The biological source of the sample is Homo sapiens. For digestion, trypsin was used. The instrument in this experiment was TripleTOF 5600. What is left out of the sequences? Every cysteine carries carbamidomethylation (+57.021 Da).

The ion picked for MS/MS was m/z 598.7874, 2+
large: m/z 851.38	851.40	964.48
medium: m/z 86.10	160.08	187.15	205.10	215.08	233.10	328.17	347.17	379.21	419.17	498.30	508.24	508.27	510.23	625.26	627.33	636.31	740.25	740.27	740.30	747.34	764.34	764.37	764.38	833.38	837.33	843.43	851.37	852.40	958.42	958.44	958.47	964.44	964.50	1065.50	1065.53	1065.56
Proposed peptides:
1. MTISQQEFGR	0.99
Mods: none; Elemental formula: C50H81N15O17S; Error: -4.4 ppm; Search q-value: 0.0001
Peaks accounted for: y7 851.40, y8 964.48, y5 636.31, y3 379.21, b2-H2O 215.08, y6 764.37, a2 205.10, y7-H2O 833.38, y9 1065.53, y6-NH3 747.34, y4 508.24